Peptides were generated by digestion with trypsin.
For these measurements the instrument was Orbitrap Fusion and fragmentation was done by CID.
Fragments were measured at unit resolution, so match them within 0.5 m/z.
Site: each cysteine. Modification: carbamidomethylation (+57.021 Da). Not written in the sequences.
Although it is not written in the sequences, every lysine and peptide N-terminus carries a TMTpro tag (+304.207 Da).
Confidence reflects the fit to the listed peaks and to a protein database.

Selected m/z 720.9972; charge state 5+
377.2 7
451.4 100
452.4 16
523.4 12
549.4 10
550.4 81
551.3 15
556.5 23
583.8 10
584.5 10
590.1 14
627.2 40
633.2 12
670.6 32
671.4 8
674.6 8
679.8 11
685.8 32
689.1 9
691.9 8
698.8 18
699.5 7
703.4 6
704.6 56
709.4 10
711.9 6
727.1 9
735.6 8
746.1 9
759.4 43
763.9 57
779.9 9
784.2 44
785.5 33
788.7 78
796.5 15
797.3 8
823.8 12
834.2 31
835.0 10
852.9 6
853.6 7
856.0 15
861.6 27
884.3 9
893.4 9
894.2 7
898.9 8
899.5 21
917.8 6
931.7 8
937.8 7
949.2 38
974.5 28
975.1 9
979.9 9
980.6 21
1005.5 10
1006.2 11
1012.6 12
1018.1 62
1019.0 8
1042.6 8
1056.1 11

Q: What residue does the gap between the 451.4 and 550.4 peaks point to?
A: The residue mass of valine (V) is 99.1, which matches the gap of 99.0.

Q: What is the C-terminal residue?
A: Lysine (K)

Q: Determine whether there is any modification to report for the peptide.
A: Modifications to report: none.

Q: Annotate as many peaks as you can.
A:
- 451.4: y1
- 452.4: y1 isotope
- 550.4: y2
- 551.3: y2 isotope
- 670.6: b6²⁺
- 689.1: y9²⁺
- 727.1: b7²⁺
- 746.1: y10²⁺
- 796.5: y11²⁺
- 834.2: b9²⁺
- 852.9: y12²⁺
- 917.8: y13²⁺
- 949.2: b11²⁺
- 1005.5: b12²⁺
- 1056.1: b13²⁺

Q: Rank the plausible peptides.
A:
1. QEDKDDLDVTELTNEDLLDQLVK, probability 0.99

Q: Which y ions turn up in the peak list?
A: y1, y2, y9, y10, y11, y12 and y13.

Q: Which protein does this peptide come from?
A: Lamina-associated polypeptide 2, isoform alpha (TMPO, P42166), residues 104 to 126.

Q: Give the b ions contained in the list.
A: b6, b7, b9, b11, b12 and b13.

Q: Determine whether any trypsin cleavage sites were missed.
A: The peptide has 1, after K4.